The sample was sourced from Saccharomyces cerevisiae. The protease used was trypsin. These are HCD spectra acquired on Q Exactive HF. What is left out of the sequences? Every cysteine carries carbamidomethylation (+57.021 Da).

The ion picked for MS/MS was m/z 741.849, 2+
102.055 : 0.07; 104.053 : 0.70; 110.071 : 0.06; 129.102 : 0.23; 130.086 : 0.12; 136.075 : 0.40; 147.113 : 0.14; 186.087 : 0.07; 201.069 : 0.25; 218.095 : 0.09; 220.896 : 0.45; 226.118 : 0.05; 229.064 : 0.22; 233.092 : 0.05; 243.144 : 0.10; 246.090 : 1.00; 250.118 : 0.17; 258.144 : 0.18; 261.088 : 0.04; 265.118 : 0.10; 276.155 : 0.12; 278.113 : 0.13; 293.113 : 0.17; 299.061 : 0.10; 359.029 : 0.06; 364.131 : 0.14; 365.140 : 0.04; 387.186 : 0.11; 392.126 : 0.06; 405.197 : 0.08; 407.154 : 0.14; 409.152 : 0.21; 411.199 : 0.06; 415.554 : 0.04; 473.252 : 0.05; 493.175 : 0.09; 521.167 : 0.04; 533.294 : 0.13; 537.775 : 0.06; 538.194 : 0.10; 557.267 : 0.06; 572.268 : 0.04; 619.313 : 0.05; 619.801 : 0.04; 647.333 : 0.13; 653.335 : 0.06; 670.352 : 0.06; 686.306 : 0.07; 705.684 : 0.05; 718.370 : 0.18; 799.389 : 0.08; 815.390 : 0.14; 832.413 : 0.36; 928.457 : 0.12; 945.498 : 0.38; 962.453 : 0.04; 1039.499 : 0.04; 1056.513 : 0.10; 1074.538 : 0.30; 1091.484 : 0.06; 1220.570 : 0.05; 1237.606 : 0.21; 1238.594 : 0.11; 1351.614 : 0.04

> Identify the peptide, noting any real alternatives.
MNYELNANKEEK
Assignment confidence: 0.99
Next best: -

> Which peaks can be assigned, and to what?
immonium E (102.055) | immonium M (104.053) | y1-18 (129.102) | y1-17 (130.086) | immonium Y (136.075) | y1 (147.113) | internal-NA (186.087) | a2 (218.095) | b2-17 (229.064) | internal-NK (243.144) | b2 (246.090) | internal-NY-28 (250.118) | y2-18 (258.144) | internal-YE-28 (265.118) | y2 (276.155) | internal-NY (278.113) | internal-YE (293.113) | y3-18 (387.186) | b3-17 (392.126) | y3 (405.197) | internal-NYE (407.154) | b3 (409.152) | y8^2+ (473.252) | b4-17 (521.167) | y4 (533.294) | y9^2+ (537.775) | b4 (538.194) | y5 (647.333) | y6 (718.370) | y7-17 (815.390) | y7 (832.413) | y8 (945.498) | y9 (1074.538) | y10-17 (1220.570) | y10 (1237.606)

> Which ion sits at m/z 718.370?
Assignment for m/z 718.370: y6, i.e. the last 6 residues (ANKEEK), charge 1+.

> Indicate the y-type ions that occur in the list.
y1, y2, y3, y4, y5, y6, y7, y8, y9 and y10.

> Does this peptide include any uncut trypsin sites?
1 left uncut: after K9.